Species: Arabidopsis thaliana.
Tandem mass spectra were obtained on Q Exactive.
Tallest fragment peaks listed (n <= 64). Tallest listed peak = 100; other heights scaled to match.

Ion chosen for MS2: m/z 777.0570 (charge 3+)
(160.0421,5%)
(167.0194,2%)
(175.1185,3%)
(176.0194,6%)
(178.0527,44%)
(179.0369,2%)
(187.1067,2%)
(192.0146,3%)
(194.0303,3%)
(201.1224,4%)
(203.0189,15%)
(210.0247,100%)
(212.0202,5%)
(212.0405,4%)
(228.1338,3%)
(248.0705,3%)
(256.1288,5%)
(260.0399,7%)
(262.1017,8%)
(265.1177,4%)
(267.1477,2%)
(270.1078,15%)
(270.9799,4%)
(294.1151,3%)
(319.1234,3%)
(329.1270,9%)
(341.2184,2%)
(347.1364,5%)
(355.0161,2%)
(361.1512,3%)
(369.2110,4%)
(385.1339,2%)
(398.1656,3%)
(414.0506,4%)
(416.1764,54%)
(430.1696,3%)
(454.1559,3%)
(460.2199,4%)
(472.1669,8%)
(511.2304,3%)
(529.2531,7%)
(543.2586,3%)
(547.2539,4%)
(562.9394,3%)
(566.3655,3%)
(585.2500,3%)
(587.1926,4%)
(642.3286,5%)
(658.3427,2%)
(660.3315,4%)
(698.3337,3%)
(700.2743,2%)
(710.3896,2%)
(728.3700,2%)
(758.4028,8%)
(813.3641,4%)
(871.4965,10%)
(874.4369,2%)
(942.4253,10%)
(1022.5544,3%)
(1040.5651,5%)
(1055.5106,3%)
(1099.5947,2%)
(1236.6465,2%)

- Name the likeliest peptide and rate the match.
  VSC[Carbamidomethyl]LSIVDPGDSDIIKTLPGDQ (confidence 0.99)

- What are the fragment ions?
  262.1017 y2+; 319.1234 y3+; 416.1764 y4+; 529.2531 y5+; 758.4028 y7+; 871.4965 y8+; 1099.5947 y10+; 728.3700 y14++; 187.1067 b2+; 347.1364 b3+; 460.2199 b4+; 547.2539 b5+; 660.3315 b6+; 874.4369 b8+; 398.1656 y4-H2O+; 329.1270 b3-H2O+; 642.3286 b6-H2O+; 270.1078 internal DPG; 361.1512 internal SC[Carbamidomethyl]L; 369.2110 internal TLPG; 385.1339 internal DPGD; 472.1669 internal PGDSD; 585.2500 internal PGDSDI

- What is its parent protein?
  Large ribosomal subunit protein eL30x (RPL30C, Q9LSA3), residues 91 to 112.

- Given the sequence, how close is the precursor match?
  Error -1.2 ppm vs. calculated m/z 777.0579.